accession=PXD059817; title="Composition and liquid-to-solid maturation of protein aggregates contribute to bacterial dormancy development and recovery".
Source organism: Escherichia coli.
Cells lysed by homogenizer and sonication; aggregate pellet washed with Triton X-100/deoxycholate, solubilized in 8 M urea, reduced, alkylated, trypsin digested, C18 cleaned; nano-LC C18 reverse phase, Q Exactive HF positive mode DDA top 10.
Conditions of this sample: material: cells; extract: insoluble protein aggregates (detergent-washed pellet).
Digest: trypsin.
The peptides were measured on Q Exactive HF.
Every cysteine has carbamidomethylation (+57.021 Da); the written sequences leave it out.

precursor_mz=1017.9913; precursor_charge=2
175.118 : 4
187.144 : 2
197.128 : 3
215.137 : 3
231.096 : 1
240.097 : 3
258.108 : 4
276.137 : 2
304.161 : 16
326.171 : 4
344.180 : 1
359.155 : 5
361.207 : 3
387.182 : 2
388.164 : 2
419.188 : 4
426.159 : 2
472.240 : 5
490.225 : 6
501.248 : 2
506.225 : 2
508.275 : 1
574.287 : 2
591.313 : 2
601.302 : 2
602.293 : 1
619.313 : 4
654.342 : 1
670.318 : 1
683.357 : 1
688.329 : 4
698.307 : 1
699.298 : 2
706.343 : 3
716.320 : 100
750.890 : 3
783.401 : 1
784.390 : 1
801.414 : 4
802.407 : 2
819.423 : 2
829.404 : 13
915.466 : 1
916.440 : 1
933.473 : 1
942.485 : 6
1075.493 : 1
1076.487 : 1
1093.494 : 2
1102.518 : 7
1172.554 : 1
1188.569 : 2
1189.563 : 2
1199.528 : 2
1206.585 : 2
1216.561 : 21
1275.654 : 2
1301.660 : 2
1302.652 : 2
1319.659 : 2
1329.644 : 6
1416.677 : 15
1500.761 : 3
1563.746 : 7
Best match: LTEQFSINCLIPEADER (secure)
Chemical formula: C87H139N23O31S
Theoretical neutral mass: 2033.9728 Da
Bond coverage: 14 of 16
From protein: L-aspartate/glutamate-specific racemase (ygeA, A0A0H3JGH6)
Stretches of unproven order: L1-T2, P12-E13
Assigned peaks:
| m/z | ion |
|---|---|
| 716.32 | y6 |
| 1216.56 | y10 |
| 304.16 | y2 |
| 1416.68 | y12 |
| 829.40 | y7 |
| 1102.52 | y9 |
| 1563.75 | y13 |
| 1329.64 | y11 |
| 490.23 | y4 |
| 942.49 | y8 |
| 472.24 | b4 |
| 359.16 | int TEQ |
| 258.11 | int EQ |
| 619.31 | b5 |
| 688.33 | b6-H2O |
| 801.41 | b7-H2O |
| 326.17 | b3-H2O |
| 175.12 | y1 |
| 419.19 | y3 |
| 215.14 | b2 |
| 706.34 | b6 |
| 197.13 | b2-H2O |
| 240.10 | int EQ-H2O |
| 1189.56 | b10-NH3 |
| 506.23 | int TEQF |
| 1206.59 | b10 |
| 1188.57 | b10-H2O |
| 1319.66 | b11 |
| 819.42 | b7 |
| 388.16 | int INC |
| 1093.49 | b9 |
| 1199.53 | y10-NH3 |
| 591.31 | a5 |
| 601.30 | b5-H2O |
| 501.25 | int INCL |
| 1301.66 | b11-H2O |
| 699.30 | y6-NH3 |
| 187.14 | a2 |
| 698.31 | y6-H2O |
| 231.10 | int TE |
| 1076.49 | b9-H2O M+1 |
| 933.47 | b8 |
| 344.18 | b3 |
| 1075.49 | b9-H2O |
| 916.44 | b8-NH3 |